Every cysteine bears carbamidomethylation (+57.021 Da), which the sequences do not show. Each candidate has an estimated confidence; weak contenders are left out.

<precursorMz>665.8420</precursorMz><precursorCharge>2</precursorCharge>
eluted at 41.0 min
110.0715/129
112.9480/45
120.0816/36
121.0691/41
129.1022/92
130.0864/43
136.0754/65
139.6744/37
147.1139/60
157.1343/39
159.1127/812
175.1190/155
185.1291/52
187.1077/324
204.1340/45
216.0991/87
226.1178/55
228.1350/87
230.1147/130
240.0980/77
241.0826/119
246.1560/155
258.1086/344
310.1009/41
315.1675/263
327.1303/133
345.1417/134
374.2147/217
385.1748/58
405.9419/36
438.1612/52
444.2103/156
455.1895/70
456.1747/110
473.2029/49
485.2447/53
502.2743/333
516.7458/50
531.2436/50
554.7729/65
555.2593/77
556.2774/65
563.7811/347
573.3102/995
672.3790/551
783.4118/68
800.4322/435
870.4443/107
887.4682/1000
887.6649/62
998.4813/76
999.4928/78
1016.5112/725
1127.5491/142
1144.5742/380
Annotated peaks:
175.1190	y1
246.1560	y2
374.2147	y3
502.2743	y4
573.3102	y5
672.3790	y6
800.4322	y7
887.4682	y8
1016.5112	y9
1144.5742	y10
187.1077	b2
315.1675	b3
444.2103	b4
531.2436	b5
485.2447	y4-NH3
783.4118	y7-NH3
870.4443	y8-NH3
999.4928	y9-NH3
1127.5491	y10-NH3
563.7811	y10-H2O 2+
159.1127	a2
216.0991	internal SQ
228.1350	internal VQ
230.1147	internal QE-CO
240.0980	internal QE-H2O
258.1086	internal QE
327.1303	internal QES-H2O
345.1417	internal QES
473.2029	internal QESQ
Shortlist:
1) SVQESQVAQQAR, 0.99
Monoisotopic mass: 1329.6637 Da
Matched intensity: 84%
Bonds covered: 10 of 11
Source protein: Apolipoprotein C-III (APOC3, P02656)
Observed mass: 1329.669 Da
Specificity: one end was not made by the enzyme

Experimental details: The sample was obtained from Homo sapiens. Sample conditions: material: hemodialysis membrane eluate; clinical group: end stage renal disease; treatment: hemodialysis; extract: chaotropic buffer elution; time: day 9; method: Orbitrap Exploris 480 with FAIMS. Protease: trypsin. Fragmentation was done with HCD.